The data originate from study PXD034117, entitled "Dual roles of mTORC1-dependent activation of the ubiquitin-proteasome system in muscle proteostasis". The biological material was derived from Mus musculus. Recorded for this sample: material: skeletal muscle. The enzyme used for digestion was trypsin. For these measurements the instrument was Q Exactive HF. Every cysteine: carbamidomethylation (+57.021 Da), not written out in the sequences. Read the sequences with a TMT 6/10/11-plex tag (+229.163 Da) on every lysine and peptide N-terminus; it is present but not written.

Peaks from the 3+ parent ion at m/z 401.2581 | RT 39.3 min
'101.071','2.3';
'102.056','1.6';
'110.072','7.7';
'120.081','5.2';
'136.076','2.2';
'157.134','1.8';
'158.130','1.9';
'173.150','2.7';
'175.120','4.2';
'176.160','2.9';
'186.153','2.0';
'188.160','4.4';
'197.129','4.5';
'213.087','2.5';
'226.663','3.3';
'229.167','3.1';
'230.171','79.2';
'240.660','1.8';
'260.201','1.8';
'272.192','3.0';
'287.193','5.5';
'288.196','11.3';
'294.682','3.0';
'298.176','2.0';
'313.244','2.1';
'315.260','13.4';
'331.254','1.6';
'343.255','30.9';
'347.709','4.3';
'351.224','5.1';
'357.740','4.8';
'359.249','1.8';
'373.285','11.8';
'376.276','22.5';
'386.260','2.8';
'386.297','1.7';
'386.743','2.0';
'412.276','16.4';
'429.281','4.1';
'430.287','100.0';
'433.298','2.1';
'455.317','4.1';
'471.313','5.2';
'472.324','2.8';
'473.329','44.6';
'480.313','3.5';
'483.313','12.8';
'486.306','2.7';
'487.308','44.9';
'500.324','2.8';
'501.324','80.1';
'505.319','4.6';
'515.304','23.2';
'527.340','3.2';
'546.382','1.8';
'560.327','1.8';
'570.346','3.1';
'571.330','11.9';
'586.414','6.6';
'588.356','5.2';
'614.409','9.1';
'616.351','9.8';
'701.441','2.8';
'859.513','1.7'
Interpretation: SLAIN(deam)PK
Estimated confidence: tentative, 50%
Other candidates: LSAIN(deam)PK - tentative, 45%
The order of two neighbouring residues is in doubt.
Fragment matches for the first candidate:
| m/z | ion |
|---|---|
| 376.276 | y1 |
| 473.329 | y2 |
| 588.356 | y3 |
| 294.682 | y3^2 |
| 701.441 | y4 |
| 351.224 | y4^2 |
| 386.743 | y5^2 |
| 430.287 | b2 |
| 501.324 | b3 |
| 614.409 | b4 |
| 359.249 | y1-NH3 |
| 455.317 | y2-H2O |
| 570.346 | y3-H2O |
| 571.330 | y3-NH3 |
| 412.276 | b2-H2O |
| 483.313 | b3-H2O |
| 586.414 | a4 |
| 213.087 | internal N(deam)P |
| 230.171 | whole tag |